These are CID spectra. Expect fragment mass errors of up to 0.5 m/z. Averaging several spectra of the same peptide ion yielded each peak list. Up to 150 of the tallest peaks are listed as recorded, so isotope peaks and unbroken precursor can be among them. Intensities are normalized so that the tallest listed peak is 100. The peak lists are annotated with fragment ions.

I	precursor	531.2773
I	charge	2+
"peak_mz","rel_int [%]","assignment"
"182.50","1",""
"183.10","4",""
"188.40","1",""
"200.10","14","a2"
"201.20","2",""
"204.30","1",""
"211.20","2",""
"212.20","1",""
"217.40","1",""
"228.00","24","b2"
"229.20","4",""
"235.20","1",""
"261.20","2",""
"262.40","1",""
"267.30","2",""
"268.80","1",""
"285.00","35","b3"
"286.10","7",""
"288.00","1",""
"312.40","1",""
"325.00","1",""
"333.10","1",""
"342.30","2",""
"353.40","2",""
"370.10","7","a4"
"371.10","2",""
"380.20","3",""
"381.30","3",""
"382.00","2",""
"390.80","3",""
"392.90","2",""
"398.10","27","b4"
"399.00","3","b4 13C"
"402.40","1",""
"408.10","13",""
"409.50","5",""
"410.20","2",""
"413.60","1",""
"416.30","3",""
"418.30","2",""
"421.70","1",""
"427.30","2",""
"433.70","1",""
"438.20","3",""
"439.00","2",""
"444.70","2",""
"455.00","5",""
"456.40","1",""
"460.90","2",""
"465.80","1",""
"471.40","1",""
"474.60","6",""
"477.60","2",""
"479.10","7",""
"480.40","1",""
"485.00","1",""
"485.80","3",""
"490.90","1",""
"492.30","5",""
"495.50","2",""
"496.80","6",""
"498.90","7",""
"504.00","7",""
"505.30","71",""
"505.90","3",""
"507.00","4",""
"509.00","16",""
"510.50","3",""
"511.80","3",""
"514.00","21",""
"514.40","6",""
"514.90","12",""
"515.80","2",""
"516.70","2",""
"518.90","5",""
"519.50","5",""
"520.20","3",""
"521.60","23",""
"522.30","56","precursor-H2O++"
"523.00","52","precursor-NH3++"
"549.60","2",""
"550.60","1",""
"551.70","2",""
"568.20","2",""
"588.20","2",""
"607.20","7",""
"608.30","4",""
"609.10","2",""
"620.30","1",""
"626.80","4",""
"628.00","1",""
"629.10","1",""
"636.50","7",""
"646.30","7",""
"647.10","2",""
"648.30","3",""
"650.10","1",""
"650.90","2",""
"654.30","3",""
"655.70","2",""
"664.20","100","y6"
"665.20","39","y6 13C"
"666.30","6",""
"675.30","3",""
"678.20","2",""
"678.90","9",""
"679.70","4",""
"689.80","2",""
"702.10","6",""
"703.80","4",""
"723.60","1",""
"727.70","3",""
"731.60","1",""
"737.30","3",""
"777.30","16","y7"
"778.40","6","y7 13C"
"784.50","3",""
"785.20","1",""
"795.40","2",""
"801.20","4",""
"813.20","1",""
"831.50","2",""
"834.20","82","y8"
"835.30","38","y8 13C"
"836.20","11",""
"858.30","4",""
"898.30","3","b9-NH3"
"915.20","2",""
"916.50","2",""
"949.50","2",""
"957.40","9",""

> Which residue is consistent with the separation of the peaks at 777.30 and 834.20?
Observed 56.90, residue mass 57.02, matched to glycine (G).

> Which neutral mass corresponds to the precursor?
1060.540 Da, the result of (m/z minus 1.00728) times 2.

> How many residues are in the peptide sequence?
The peptide is 10 residues long.

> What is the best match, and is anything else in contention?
{"LNGIDESSVK": "high, 99%"}